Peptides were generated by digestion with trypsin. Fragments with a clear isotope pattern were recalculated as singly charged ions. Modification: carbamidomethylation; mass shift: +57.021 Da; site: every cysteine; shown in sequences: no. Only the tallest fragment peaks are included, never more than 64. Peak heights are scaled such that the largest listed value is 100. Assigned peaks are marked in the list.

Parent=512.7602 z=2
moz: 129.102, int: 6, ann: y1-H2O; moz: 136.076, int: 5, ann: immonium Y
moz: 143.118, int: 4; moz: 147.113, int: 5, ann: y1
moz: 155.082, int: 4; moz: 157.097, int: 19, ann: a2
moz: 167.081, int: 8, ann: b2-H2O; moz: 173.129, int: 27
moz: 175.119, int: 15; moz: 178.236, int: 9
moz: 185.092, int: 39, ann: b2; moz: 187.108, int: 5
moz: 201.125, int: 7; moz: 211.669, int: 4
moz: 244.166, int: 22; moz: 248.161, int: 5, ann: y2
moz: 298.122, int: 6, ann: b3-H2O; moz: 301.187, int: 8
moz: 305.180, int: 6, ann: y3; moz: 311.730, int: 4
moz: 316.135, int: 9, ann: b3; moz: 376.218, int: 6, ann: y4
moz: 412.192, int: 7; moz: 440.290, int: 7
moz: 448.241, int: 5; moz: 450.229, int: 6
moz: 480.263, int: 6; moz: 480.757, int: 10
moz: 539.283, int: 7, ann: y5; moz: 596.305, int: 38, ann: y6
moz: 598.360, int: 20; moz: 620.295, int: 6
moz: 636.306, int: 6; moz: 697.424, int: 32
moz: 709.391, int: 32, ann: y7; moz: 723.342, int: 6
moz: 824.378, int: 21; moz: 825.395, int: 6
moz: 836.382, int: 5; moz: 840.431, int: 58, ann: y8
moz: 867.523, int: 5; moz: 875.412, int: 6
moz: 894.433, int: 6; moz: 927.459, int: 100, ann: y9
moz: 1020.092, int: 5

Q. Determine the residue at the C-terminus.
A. K, lysine.

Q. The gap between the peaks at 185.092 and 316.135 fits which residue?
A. The two peaks differ by 131.043; this matches methionine (M), residue mass 131.040.

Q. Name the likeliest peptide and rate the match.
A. PSMLGYAGTK
Chance of being right: 99%
Also possible: none

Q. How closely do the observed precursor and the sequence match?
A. We calculate m/z 512.7602, so the error is -0.1 ppm.

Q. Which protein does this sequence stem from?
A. SFRICE_003099 (SFRICE_003099, A0A2H1V0S4, Spodoptera frugiperda), residues 260 to 269 (shared; other genes: 2).

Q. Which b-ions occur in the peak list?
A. b2 and b3.